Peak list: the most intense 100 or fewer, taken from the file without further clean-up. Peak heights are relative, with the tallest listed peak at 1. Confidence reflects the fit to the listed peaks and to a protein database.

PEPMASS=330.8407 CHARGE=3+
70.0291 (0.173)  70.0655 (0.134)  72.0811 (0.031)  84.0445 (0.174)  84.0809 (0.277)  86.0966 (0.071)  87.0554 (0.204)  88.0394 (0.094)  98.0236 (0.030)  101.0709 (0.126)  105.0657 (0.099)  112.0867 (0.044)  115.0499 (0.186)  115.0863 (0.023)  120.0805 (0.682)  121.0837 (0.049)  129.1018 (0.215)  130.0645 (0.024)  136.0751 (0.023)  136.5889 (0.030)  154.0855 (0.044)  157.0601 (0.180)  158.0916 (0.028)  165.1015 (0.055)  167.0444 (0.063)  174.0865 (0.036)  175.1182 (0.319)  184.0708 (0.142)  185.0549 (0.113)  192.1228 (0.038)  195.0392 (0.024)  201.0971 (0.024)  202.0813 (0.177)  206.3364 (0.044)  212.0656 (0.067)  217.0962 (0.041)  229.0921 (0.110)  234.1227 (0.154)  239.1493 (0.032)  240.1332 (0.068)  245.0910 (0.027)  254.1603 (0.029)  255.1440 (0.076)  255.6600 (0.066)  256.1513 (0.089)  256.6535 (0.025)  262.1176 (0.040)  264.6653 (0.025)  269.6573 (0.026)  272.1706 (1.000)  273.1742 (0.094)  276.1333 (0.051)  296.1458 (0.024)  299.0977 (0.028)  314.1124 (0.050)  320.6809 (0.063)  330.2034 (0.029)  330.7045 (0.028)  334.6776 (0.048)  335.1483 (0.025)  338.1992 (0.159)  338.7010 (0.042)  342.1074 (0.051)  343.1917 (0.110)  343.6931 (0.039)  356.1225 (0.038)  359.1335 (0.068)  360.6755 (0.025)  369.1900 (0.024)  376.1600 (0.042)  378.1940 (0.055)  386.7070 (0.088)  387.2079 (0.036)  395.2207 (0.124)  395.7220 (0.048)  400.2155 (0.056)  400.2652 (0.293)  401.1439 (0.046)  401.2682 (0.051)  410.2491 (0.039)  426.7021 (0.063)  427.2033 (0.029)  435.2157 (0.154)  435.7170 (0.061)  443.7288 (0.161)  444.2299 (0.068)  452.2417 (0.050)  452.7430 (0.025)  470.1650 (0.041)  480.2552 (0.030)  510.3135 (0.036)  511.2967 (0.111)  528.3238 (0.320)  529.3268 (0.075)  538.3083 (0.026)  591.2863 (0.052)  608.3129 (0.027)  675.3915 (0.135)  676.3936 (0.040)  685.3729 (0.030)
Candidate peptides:
- SNNFQKPR [0.99]
Mods: none; Precursor neutral mass: 989.500 Da; Order taken from the database: none
Peak assignments: 70.0655 immonium P, 84.0445 immonium Q-NH3, 84.0809 immonium K-NH3, 87.0554 immonium N, 101.0709 immonium Q, 112.0867 immonium R-NH3, 120.0805 immonium F, 121.0837 immonium F M+1, 136.5889 y2++, 158.0916 y1-NH3, 174.0865 a2, 175.1182 y1, 184.0708 b2-H2O, 185.0549 b2-NH3, 192.1228 y3-NH3++, 201.0971 NN-CO internal, 202.0813 b2, 229.0921 NN internal, 234.1227 NF-CO internal, 254.1603 y2-H2O, 255.1440 y2-NH3, 256.1513 y4-NH3++, 256.6535 y4-NH3++ M+1, 262.1176 NF internal, 264.6653 y4++, 272.1706 y2, 273.1742 y2 M+1, 276.1333 FQ internal, 299.0977 b3-NH3, 338.1992 y5++, 338.7010 y5++ M+1, 376.1600 NNF internal, 386.7070 y6-NH3++, 387.2079 y6-NH3++ M+1, 395.2207 y6++, 395.7220 y6++ M+1, 400.2652 y3, 401.2682 y3 M+1, 443.7288 y7-NH3++, 444.2299 y7-NH3++ M+1, 452.2417 y7++, 452.7430 y7++ M+1, 510.3135 y4-H2O, 511.2967 y4-NH3, 528.3238 y4, 529.3268 y4 M+1, 675.3915 y5, 676.3936 y5 M+1

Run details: The sample material stems from Mus musculus. Sample conditions: genotype: wild type; treatment: anti-MCCA antibody pull-down. Enzymatic digestion was performed using trypsin. For these measurements the instrument was Q Exactive and fragmentation was done by HCD.